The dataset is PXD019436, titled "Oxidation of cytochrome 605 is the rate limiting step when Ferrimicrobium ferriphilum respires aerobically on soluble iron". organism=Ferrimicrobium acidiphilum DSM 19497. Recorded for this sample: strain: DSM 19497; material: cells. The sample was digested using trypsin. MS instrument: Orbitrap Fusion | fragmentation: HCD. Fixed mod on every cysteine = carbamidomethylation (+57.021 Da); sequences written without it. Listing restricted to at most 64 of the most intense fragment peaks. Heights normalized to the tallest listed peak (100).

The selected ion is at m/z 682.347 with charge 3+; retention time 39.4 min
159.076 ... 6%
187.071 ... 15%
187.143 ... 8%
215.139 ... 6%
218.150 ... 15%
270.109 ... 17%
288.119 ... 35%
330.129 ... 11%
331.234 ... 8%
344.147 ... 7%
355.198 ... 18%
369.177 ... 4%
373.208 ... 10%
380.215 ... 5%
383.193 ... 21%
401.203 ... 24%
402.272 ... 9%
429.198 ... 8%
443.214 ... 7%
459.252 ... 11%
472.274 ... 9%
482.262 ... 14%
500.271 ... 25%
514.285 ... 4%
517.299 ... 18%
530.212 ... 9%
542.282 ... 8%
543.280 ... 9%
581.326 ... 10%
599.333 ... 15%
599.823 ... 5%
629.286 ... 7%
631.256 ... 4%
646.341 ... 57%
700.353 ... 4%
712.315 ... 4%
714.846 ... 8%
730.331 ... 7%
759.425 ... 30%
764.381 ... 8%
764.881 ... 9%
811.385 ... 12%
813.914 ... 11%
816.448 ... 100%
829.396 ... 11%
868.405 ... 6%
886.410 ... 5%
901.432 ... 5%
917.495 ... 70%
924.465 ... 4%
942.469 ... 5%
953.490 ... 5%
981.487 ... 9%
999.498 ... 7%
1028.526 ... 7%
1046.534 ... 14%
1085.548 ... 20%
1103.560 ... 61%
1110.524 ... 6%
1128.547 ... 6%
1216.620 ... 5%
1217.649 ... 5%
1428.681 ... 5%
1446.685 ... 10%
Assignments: 218.150 (y2 +AK) | 331.234 (y3 +I) | 402.272 (y4 +A) | 517.299 (y5 +D) | 646.341 (y6 +E) | 759.425 (y7 +L) | 380.215 (y7++) | 816.448 (y8 +G) | 917.495 (y9 +T) | 459.252 (y9++) | 1046.534 (y10 +E) | 1103.560 (y11 +G) | 1446.685 (y14 +DDL) | 187.071 (b2 +AD) | 288.119 (b3 +T) | 401.203 (b4 +I) | 500.271 (b5 +V) | 599.333 (b6 +V) | 829.396 (b8 +DD) | 942.469 (b9 +L) | 999.498 (b10 +G) | 1128.547 (b11 +E) | 1028.526 (y10-H2O) | 1085.548 (y11-H2O) | 543.280 (y11-H2O++) | 599.823 (y12-H2O++) | 1428.681 (y14-H2O) | 714.846 (y14-H2O++) | 764.381 (y15-H2O++) | 764.881 (y15-NH3++) | 813.914 (y16-H2O++) | 270.109 (b3-H2O) | 383.193 (b4-H2O) | 482.262 (b5-H2O) | 581.326 (b6-H2O) | 811.385 (b8-H2O) | 924.465 (b9-H2O) | 981.487 (b10-H2O) | 1110.524 (b11-H2O) | 159.076 (a2) | 373.208 (a4) | 472.274 (a5) | 187.143 (internal-TI-CO) | 215.139 (internal-TI) | 330.129 (internal-VDD) | 344.147 (internal-DDL) | 429.198 (internal-VVDD) | 443.214 (internal-VDDL)
Rank 1: ADTIVVDDLGETGLEDAIAK (high, 99%)
PTMs: none; Chemical formula: C87H145N21O35; Theoretical neutral mass: 2044.0212 Da; Share of listed intensity explained: 89%; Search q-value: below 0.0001; Peptide ends: one end was not made by the enzyme; Order taken from the database: A1-D2, A19-K20